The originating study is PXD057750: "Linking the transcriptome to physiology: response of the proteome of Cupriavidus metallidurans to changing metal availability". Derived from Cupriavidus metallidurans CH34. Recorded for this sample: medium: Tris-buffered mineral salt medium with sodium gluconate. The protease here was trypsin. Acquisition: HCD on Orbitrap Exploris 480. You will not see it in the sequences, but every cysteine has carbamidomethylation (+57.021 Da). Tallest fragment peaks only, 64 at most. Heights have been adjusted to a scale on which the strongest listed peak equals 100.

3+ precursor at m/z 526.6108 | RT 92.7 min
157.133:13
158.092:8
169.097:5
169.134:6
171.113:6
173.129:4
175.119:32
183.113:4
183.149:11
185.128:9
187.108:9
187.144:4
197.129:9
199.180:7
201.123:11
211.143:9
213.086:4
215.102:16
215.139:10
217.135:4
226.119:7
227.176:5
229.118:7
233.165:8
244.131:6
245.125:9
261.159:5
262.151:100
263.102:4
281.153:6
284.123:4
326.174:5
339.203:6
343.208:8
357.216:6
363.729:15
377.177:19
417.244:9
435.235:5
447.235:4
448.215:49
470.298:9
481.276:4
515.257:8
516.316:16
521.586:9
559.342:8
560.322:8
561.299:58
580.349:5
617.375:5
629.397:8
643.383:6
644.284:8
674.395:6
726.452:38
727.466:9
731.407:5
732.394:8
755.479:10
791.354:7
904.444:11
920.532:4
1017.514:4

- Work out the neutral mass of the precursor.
  The m/z less the proton mass (1.00728), all multiplied by 3, is 1576.811 Da.

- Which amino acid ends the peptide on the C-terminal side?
  Arginine [R].

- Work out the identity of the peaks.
  IA-CO internal (157.133), y1-NH3 (158.092), GI internal (171.113), y1 (175.119), IA internal (185.128), LL-CO internal (199.180), b2-H2O (226.119), LL internal (227.176), LF-CO internal (233.165), b2 (244.131), y2-NH3 (245.125), LF internal (261.159), y2 (262.151), FD internal (263.102), y5++ (281.153), b3-H2O (339.203), b3 (357.216), y3 (377.177), y4 (448.215), b4 (470.298), y5 (561.299), b5 (617.375), y7 (731.407), b6 (732.394), b8 (904.444), b9 (1017.514)

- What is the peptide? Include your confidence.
  DKLLFDDGIIAN(deam)SR [99%]

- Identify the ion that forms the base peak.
  You are looking at y2 at m/z 262.151, which corresponds to the last 2 residues (SR), charge 1+.

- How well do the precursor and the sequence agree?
  The theoretical value, m/z 526.6105, yields a relative error of +0.6 ppm.

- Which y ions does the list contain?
  y1, y2, y3, y4, y5 and y7.